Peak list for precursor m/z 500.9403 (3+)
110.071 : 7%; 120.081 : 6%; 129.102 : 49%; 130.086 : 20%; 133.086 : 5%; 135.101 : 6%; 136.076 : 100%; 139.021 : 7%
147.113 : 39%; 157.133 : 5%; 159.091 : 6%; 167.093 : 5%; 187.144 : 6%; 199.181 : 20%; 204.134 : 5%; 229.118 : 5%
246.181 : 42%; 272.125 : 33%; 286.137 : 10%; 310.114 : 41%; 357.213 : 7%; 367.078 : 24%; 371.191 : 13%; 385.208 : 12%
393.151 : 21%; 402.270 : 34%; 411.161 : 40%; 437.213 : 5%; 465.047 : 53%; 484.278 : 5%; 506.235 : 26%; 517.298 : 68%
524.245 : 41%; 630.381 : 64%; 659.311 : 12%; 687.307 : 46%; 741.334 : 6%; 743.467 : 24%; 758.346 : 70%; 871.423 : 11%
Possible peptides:
- [+57.0215]-DHTLYALIDGVVK (prob. 50%)
- DH[+57.0215]TLYALIDGVVK (prob. 20%)
Same sequence; the site is what is uncertain.
Neutral mass: 1499.799 Da
Matched peaks for the leading candidate:
| m/z | ion |
|---|---|
| 147.113 | y1 |
| 246.181 | y2 |
| 402.270 | y4 |
| 517.298 | y5 |
| 630.381 | y6 |
| 743.467 | y7 |
| 310.114 | b2 |
| 411.161 | b3 |
| 524.245 | b4 |
| 687.307 | b5 |
| 758.346 | b6 |
| 871.423 | b7 |
| 129.102 | y1-H2O |
| 130.086 | y1-NH3 |
| 393.151 | b3-H2O |
| 506.235 | b4-H2O |
| 659.311 | a5 |
| 229.118 | int. ID |
| 272.125 | int. DGV |
| 286.137 | int. IDG |
| 371.191 | int. DGVV |
| 385.208 | int. IDGV |
| 110.071 | Imm-H |
| 136.076 | Imm-Y |

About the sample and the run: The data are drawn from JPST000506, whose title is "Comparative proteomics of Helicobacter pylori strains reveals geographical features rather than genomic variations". Sample details: organism: Helicobacter pylori. Proteins were cut into peptides with trypsin.